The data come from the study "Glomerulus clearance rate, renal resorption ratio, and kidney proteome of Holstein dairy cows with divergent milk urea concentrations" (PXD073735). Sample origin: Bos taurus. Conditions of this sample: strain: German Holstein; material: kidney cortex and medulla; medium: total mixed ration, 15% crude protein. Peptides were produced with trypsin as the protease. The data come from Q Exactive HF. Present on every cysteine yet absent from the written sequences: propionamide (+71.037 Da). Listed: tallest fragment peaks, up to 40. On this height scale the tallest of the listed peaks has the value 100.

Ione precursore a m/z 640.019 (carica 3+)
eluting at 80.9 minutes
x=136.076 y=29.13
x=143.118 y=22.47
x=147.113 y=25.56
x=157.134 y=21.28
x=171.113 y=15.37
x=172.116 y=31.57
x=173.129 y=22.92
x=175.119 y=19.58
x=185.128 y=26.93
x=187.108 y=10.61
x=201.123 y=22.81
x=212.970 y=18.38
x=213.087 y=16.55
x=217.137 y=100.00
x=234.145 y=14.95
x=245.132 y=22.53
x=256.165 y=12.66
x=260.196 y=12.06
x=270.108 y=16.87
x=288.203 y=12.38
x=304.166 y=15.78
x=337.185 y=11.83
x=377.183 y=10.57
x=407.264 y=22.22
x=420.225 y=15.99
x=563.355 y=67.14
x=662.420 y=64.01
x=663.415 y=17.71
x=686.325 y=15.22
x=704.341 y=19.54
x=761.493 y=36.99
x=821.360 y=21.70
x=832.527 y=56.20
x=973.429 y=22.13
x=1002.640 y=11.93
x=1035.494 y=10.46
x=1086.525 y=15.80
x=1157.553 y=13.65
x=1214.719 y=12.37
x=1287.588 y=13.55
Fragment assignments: y1 +K (147.113); y2 +L (260.196); y3 +F (407.264); y5 +GV (563.355); y6 +V (662.420); y7 +V (761.493); y8 +A (832.527); y10 +GL (1002.640); y12 +PD (1214.719); b4 (377.183); b7 +AQQ (704.341); b10 +PDG (973.429); b11 +L (1086.525); b12 +A (1157.553); b7-H2O (686.325); int GL-CO (143.118); int LA-CO (157.134); int GL (171.113); int LA (185.128); int PD (213.087); int VVG (256.165); int PDG (270.108); int GVF (304.166)
Best match: FGTAAQQPDGLAVVGVFLK
Match confidence: 0.99
Modifications: none
Formula: C89H140N22O25
Matched intensity: 58%
Source protein: Carbonic anhydrase 2 (CA2, P00921)
Protein positions: 130-148
Protein's organism: Bos taurus
Residues whose order the peaks leave open: F1-A4, A5-Q7, P8-D9, G15-V16